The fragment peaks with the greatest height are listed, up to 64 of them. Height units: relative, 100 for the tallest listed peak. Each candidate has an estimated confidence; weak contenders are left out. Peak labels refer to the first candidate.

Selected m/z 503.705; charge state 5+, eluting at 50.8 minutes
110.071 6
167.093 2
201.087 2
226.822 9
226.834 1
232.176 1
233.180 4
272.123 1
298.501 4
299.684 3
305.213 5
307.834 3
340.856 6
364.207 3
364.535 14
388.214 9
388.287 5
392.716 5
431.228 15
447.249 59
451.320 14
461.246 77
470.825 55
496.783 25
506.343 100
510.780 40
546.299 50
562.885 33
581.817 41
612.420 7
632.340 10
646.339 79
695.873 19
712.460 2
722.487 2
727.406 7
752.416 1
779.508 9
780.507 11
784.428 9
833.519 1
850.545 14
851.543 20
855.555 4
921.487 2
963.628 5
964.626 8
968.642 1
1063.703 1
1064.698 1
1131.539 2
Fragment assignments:
506.343  y4^2+
646.339  b10^2+
461.246  b6^2+
470.825  y3^2+
546.299  b8^2+
581.817  b9^2+
510.780  b7^2+
562.885  y5^2+
695.873  b11^2+
431.228  b10^3+
451.320  y1
364.535  b8^3+
388.214  b9^3+
784.428  b5
612.420  y6^2+
727.406  b4
110.071  Imm-H
340.856  b7^3+
305.213  cleaved tag
392.716  b5^2+
364.207  b4^2+
307.834  b6^3+
299.684  b3^2+
201.087  int. AE
712.460  y8^2+
921.487  b6
752.416  b12^2+
272.123  int. AAE
ID: [TMTpro]-GVHEGHVAAEVIAGK[TMTpro]K[TMTpro]
Assignment confidence: 99%
Modified residues: a TMTpro tag on the N-terminus, a TMTpro tag on K15 and a TMTpro tag on K16
Calculated monoisotopic mass: 2513.4900 Da
Intensity explained: 75%
Backbone bonds with an ion: 12 of 15

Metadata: Proteolysis was carried out with trypsin. Mass spectrometer used: Orbitrap Fusion Lumos.